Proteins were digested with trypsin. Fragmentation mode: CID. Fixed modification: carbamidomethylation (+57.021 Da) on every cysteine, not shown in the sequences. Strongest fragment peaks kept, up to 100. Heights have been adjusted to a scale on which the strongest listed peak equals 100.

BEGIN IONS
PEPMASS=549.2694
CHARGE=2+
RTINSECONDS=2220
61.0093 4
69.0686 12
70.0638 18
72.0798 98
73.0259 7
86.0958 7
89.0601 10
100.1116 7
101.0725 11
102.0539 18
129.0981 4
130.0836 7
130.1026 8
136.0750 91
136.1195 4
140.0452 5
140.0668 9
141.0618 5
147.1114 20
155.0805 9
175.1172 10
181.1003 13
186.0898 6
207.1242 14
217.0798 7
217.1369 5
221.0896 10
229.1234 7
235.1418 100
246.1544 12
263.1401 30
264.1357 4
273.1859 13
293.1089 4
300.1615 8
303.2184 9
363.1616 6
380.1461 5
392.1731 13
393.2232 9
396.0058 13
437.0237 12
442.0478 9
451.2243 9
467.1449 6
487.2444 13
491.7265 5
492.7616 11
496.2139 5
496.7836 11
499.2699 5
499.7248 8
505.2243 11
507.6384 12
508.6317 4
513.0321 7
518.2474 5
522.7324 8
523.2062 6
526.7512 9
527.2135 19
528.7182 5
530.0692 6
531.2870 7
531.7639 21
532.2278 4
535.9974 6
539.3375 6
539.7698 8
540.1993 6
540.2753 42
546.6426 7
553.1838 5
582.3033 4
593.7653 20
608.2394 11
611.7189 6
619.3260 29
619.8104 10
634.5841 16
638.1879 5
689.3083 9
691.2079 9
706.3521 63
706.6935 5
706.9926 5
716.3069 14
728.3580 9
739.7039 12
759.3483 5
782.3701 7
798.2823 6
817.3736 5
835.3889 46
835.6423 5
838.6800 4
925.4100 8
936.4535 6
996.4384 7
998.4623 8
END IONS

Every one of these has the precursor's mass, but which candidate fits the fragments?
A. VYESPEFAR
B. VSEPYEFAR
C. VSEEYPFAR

The answer is VYESPEFAR, option A. Matched b and y ions: 9 for A, 6 for B and 6 for C.

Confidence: 99%
What each peak is: 70.0638 = P immonium, 72.0798 = V immonium, 102.0539 = E immonium, 136.0750 = Y immonium, 175.1172 = y(1), 217.0798 = internal-ES, 235.1418 = a(2), 246.1544 = y(2), 263.1401 = b(2), 380.1461 = internal-YES, 393.2232 = y(3), 499.7248 = y(8)++, 619.3260 = y(5), 706.3521 = y(6), 817.3736 = y(7)-H2O, 835.3889 = y(7), 998.4623 = y(8)